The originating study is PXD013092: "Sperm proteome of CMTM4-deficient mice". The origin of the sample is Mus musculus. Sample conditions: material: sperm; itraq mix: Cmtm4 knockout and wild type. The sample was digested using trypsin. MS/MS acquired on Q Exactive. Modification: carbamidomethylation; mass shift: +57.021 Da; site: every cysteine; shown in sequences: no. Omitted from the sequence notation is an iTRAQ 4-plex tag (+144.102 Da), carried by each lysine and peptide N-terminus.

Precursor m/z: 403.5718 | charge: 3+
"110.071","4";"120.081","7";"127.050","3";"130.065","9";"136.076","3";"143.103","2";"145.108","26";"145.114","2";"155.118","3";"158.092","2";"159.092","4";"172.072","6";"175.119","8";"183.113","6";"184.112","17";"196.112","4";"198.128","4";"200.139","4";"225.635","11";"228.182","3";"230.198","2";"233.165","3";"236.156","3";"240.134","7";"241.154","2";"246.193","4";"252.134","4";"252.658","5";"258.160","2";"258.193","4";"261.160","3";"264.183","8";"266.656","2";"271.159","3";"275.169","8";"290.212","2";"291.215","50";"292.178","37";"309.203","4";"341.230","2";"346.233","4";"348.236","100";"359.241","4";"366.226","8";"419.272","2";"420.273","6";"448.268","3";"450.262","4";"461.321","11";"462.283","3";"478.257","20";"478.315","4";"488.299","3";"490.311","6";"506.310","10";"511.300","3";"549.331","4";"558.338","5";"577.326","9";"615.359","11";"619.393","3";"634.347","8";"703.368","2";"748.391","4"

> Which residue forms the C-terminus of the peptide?
K, lysine.

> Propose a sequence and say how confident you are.
FWVGNLGK
Match confidence: near certain, 99%
Other contenders: none

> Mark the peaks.
mz,ion
120.081,F immonium
145.108,tag ion
159.092,W immonium
172.072,internal GN
264.183,a1
291.215,y1
292.178,b1
348.236,y2
366.226,y6 2+
450.262,a2
461.321,y3
478.257,b2
549.331,a3
558.338,y4-NH3
577.326,b3
615.359,y5-NH3
634.347,b4
748.391,b5

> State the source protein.
Peroxisomal acyl-coenzyme A oxidase 3 (Acox3, Q9EPL9), residues 195 to 202.

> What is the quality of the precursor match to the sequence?
m/z calculated: 403.5725. Resulting error: -1.8 ppm.

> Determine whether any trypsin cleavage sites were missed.
Zero.